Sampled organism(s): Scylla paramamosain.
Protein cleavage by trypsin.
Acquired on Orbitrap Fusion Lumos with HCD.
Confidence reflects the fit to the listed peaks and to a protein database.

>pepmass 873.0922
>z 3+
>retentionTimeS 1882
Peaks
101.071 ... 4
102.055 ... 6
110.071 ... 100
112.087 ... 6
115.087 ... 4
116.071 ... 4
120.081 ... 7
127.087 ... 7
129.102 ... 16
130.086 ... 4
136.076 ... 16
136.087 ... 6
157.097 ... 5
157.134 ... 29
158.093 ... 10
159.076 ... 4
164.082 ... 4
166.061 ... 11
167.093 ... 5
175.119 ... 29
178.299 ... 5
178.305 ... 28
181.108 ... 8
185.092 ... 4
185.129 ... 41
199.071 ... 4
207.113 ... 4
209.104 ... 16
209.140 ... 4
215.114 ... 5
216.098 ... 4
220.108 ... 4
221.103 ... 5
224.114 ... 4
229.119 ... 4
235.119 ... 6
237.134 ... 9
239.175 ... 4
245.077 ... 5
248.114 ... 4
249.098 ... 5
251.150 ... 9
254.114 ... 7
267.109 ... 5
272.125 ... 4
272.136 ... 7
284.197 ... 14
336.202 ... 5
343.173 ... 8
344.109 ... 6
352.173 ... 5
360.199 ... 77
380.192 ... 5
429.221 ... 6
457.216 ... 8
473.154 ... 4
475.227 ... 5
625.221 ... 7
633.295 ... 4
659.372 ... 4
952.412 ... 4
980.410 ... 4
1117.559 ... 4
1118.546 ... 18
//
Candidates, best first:
#1 AIVVHAGEDDLGAGGHPSSLTTGN[Deamidated]AGGR 0.85
Modifications: deamidation on N24 | Error: +0.7 ppm | Explained intensity: 66% | Bond coverage: 7 of 27 | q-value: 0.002 | Protein's organism: Scylla paramamosain | Residues whose order the peaks leave open: A1-I2, V4-H16, P17-T21, T22-G23, A25-G27
Assigned peaks: 175.12 y1, 360.20 y4, 475.23 y5, 633.30 y7, 1118.55 y12, 185.13 b2, 284.20 b3, 158.09 y1-NH3, 215.11 y2-NH3, 272.14 y3-NH3, 343.17 y4-NH3, 157.13 a2, 157.10 internal PS-CO, 159.08 internal TG, 181.11 internal HA-CO, 185.09 internal PS, 209.10 internal HA, 209.14 internal VH-CO, 229.12 internal DL, 235.12 internal HP, 237.13 internal VH, 245.08 internal ED, 254.11 internal PSS-H2O, 272.13 internal PSS, 336.20 internal VVH, 102.06 E immonium, 110.07 H immonium, 112.09 R-NH3 immonium